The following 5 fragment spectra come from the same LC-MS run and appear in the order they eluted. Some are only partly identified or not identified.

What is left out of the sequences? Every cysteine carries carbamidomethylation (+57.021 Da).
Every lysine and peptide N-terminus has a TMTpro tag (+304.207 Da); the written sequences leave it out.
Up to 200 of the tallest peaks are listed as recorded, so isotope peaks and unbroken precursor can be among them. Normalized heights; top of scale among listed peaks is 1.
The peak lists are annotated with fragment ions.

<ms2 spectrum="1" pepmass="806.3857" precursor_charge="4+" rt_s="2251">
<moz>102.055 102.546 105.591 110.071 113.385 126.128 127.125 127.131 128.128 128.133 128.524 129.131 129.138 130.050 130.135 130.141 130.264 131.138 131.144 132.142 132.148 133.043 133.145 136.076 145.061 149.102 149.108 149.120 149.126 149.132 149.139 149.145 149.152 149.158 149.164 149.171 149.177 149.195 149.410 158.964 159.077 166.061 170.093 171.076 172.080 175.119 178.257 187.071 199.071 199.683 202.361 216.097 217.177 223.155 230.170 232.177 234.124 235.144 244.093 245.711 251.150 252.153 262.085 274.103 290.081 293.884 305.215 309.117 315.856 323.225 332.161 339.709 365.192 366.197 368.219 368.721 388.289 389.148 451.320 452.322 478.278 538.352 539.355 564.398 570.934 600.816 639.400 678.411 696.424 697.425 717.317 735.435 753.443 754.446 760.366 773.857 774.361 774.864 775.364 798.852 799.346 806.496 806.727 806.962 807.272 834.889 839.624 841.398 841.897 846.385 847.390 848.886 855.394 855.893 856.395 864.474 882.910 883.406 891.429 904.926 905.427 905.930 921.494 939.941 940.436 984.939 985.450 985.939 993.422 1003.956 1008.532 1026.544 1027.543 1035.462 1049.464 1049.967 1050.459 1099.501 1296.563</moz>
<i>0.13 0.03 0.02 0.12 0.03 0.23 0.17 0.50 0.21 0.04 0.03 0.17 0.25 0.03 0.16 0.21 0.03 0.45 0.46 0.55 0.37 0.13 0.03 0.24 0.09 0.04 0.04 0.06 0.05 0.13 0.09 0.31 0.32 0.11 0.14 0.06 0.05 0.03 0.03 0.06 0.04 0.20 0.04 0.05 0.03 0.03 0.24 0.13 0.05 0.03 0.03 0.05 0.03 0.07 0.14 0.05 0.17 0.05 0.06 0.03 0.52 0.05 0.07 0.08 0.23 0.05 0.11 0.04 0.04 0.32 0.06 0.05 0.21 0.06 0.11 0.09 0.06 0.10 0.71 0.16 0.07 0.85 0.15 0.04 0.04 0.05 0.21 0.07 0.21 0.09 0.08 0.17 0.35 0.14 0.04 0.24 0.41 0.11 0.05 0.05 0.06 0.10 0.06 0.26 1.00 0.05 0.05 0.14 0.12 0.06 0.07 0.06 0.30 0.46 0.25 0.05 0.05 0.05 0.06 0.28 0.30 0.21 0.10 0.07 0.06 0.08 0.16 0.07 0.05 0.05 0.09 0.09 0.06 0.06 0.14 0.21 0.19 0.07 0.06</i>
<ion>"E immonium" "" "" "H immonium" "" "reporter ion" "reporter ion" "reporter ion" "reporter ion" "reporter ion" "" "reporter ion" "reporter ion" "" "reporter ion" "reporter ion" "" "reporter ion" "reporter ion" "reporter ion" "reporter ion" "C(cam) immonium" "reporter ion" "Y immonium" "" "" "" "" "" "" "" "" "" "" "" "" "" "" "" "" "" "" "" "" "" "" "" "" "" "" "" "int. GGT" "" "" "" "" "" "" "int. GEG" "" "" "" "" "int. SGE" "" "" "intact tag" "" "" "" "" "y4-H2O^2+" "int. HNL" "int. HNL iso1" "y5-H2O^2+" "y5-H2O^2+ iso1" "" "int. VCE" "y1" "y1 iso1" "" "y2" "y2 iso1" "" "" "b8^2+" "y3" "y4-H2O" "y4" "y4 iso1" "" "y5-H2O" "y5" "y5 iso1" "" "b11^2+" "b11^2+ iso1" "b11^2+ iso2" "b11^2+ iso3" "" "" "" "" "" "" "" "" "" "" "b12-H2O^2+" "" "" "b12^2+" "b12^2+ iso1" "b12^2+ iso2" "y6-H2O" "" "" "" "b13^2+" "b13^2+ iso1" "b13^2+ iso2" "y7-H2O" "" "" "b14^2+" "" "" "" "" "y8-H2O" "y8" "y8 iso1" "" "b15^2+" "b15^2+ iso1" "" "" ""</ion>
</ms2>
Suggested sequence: IHNLSESDCGEYVCEVSGEGGTSK, probability 0.99
Modifications: only the fixed ones
Calculated monoisotopic mass: 3221.5102 Da
Intensity explained: 60%
Cleavages seen: 12 of 23
Organism: Mus musculus

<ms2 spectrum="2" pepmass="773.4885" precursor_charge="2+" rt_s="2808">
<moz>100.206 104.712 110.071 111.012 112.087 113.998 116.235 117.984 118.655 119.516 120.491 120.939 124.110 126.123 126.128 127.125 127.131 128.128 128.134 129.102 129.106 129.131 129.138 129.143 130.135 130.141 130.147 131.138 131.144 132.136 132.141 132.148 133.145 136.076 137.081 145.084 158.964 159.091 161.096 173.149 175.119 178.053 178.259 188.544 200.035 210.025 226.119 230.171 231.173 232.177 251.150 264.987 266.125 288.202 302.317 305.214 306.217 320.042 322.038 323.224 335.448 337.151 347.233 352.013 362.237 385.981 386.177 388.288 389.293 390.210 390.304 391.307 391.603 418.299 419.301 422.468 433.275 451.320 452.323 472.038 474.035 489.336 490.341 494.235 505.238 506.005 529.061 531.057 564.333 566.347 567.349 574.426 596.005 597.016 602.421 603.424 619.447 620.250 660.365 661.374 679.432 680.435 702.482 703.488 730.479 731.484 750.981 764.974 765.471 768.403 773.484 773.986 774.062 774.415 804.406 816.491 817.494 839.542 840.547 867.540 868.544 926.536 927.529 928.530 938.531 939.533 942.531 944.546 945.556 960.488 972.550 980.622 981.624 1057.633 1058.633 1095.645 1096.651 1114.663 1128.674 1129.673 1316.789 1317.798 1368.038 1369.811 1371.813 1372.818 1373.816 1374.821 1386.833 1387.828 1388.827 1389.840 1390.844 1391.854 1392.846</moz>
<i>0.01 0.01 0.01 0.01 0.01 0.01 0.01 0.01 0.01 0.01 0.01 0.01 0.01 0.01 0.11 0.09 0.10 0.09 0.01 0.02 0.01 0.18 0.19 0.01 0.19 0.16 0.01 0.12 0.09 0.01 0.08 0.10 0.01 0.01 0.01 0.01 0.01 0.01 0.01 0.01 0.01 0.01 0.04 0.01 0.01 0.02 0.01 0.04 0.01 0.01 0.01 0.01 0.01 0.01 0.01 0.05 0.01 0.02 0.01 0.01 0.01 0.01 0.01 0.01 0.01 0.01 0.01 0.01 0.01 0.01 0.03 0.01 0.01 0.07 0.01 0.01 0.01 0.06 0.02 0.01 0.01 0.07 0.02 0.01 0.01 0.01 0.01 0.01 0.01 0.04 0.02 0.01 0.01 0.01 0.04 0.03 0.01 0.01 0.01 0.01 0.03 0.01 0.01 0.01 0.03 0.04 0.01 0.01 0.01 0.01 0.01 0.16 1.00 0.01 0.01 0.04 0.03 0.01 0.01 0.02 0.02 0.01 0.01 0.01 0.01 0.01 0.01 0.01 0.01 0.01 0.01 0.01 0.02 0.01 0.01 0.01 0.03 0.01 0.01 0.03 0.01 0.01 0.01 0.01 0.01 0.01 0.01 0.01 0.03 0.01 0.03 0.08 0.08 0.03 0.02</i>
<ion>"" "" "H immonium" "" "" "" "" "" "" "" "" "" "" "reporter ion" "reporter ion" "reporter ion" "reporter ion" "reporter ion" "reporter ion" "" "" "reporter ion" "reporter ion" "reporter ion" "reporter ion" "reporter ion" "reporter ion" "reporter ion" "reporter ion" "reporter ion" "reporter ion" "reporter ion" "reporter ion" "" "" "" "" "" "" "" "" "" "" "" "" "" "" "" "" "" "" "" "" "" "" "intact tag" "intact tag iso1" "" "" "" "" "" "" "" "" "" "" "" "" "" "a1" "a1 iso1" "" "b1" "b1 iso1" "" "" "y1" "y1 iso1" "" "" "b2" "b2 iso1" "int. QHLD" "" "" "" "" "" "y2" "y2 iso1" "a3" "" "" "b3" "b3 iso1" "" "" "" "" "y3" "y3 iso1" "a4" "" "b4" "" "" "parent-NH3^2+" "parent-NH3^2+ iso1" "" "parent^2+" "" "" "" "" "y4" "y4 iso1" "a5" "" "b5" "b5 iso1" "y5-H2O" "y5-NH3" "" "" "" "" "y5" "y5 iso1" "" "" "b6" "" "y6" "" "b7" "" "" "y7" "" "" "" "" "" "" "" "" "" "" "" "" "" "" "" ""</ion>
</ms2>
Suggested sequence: IAIQHLDK, probability 0.99
Modifications: only the fixed ones
Calculated monoisotopic mass: 1544.9536 Da
Intensity explained: 52%
Cleavages seen: 7 of 7
Organism: Mus musculus

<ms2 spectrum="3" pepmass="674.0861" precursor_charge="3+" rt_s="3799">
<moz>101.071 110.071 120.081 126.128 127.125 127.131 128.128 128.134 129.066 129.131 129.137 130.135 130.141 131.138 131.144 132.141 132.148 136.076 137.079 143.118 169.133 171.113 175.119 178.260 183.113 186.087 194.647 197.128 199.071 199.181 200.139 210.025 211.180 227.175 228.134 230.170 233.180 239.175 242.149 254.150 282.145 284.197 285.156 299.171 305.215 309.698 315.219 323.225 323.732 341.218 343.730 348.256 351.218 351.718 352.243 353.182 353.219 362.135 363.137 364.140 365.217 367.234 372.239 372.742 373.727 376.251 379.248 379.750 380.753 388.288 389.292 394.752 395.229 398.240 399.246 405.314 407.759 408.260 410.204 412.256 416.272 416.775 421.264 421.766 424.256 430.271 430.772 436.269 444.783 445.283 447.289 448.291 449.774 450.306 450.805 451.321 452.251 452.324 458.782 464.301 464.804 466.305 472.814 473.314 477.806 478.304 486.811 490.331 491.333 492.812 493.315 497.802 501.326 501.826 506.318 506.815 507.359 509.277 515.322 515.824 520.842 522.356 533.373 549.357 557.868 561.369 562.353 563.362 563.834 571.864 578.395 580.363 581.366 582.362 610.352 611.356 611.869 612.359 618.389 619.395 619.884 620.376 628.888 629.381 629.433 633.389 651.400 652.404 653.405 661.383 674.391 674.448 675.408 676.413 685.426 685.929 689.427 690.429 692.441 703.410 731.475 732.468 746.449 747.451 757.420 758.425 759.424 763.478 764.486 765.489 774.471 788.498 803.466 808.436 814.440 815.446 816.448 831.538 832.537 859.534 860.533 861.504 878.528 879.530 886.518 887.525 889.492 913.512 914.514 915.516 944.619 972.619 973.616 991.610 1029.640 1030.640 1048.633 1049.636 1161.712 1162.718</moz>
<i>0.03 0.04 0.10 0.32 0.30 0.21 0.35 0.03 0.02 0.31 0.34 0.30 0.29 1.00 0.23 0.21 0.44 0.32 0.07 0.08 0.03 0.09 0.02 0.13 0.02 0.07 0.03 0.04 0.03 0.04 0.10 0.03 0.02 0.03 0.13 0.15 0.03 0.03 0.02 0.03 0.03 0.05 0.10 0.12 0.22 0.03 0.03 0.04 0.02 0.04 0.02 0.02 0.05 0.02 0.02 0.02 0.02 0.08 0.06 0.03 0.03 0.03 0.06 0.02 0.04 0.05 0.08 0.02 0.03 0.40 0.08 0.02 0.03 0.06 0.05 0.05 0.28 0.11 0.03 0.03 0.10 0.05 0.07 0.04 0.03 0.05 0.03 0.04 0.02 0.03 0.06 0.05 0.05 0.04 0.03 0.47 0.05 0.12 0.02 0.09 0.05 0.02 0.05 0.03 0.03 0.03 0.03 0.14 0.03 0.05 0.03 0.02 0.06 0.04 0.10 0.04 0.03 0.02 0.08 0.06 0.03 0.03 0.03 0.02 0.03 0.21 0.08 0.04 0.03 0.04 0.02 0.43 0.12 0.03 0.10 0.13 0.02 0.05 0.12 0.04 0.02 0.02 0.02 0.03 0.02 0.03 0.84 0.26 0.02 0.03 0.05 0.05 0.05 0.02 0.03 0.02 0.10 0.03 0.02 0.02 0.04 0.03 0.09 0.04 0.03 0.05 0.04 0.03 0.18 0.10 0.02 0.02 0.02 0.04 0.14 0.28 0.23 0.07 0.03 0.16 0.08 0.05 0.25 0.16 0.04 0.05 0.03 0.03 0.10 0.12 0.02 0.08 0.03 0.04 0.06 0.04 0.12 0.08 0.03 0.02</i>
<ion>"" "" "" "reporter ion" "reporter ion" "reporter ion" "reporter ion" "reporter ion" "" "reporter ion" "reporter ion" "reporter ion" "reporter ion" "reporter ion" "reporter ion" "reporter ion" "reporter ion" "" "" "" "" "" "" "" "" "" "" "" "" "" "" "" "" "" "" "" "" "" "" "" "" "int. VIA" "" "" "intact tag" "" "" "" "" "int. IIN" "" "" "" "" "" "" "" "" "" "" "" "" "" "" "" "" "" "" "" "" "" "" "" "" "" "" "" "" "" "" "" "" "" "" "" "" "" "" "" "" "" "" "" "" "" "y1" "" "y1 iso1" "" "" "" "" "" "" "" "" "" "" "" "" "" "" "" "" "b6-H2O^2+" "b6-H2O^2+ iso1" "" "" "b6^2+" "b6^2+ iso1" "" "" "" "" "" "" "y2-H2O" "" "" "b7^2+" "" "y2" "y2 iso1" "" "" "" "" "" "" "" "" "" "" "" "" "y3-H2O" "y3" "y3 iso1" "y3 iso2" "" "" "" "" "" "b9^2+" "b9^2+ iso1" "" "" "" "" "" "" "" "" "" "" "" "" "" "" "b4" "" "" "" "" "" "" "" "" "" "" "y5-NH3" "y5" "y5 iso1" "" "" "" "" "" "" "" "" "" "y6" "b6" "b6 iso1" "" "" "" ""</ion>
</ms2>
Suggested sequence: EIINRVIARAEK, probability 0.70

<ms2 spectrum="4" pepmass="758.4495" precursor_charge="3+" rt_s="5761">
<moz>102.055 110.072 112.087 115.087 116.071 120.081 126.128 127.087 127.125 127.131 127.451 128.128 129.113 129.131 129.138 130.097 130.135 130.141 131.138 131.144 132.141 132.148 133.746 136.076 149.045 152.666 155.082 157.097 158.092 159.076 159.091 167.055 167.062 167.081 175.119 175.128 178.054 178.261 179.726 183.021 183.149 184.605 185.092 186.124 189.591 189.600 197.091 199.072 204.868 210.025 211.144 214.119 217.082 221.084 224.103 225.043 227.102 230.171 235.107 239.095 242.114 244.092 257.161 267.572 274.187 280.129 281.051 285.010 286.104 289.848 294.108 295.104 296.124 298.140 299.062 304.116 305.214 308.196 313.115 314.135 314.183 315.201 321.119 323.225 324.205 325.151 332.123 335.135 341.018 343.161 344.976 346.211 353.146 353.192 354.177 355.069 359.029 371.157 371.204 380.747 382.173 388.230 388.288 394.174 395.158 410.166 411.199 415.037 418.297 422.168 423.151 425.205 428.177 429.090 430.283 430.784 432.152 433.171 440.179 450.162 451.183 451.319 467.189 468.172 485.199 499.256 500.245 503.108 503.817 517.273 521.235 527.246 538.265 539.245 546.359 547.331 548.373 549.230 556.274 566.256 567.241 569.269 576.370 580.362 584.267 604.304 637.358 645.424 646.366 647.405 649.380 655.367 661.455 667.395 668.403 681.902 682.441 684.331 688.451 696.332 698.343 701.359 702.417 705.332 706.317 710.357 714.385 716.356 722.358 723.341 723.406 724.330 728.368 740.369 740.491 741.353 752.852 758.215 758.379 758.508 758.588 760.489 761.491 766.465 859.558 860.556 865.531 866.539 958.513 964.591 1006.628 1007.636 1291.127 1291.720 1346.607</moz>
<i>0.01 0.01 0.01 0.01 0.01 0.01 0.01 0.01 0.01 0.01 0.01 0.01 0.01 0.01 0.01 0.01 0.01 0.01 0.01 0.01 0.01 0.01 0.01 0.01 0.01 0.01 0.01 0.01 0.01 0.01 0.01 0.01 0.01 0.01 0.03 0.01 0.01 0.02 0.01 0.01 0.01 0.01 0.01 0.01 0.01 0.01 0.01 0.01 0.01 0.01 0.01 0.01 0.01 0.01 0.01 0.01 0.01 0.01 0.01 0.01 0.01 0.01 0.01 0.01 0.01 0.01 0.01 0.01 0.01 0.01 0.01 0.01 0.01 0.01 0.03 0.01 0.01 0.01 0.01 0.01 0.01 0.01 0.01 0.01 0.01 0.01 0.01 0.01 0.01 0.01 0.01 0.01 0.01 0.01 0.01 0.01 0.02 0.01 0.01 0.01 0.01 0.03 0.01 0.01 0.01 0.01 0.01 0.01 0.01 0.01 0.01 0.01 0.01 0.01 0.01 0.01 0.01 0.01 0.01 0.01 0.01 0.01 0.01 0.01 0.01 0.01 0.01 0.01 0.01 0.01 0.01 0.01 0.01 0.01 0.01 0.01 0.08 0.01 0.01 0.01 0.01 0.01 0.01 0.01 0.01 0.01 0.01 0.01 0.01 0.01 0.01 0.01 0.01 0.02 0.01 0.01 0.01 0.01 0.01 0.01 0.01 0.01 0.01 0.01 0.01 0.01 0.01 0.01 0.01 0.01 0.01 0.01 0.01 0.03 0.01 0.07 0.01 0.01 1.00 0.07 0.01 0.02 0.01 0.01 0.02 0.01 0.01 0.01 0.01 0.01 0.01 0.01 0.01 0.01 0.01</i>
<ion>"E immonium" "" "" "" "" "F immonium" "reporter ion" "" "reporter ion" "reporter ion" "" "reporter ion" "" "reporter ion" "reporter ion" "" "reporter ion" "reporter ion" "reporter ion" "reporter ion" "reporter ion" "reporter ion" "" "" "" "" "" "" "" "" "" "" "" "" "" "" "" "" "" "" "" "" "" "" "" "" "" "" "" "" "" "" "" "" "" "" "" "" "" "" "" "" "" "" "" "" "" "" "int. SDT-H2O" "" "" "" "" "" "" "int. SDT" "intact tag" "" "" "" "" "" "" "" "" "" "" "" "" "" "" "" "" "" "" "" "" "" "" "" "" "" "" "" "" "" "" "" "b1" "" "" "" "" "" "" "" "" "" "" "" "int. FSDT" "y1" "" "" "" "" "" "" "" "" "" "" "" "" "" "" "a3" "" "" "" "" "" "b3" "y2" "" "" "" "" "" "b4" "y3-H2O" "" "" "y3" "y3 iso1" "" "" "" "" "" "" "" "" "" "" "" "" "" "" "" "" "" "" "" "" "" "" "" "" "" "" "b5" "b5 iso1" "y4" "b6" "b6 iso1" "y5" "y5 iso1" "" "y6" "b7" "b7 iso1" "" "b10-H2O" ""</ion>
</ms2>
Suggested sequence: LASAIVFSDTVVVSEK, probability 0.99
Modifications: only the fixed ones
Calculated monoisotopic mass: 2272.3175 Da
Intensity explained: 16%
Cleavages seen: 12 of 15
Organism: Mus musculus

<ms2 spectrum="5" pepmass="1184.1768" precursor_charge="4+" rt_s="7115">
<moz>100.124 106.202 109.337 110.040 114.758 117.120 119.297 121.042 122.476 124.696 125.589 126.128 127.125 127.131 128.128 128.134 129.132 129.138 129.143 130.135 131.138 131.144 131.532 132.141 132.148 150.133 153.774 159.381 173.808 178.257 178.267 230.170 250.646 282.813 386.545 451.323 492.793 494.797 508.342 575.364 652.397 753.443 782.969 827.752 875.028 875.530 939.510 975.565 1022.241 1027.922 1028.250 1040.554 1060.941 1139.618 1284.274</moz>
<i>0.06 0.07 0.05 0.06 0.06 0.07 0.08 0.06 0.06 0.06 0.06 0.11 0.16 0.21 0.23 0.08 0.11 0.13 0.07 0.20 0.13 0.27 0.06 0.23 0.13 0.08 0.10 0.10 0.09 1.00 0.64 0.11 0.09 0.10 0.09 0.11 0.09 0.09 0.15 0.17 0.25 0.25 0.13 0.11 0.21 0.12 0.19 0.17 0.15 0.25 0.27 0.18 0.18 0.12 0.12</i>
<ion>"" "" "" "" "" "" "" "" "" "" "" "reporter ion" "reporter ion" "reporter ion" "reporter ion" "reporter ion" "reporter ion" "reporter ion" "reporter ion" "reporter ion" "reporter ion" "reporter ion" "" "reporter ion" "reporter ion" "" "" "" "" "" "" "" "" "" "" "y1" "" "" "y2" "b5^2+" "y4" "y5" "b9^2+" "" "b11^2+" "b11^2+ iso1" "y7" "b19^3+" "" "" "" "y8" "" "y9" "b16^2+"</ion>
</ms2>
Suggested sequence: KGNIQLTNSAISDALKEIDSSVLNVAVTGETGSGK, probability 0.90
Modifications: only the fixed ones
Calculated monoisotopic mass: 4732.6605 Da
Intensity explained: 50%
Cleavages seen: 12 of 34
Organism: Mus musculus

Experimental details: Origin (species): Mus musculus. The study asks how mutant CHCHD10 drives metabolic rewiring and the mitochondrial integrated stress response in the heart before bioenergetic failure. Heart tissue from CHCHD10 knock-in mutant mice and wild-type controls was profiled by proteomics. Sample details: material: heart. Peptides were generated by digestion with trypsin. Fragment spectra were generated by HCD and measured on Orbitrap Fusion Lumos.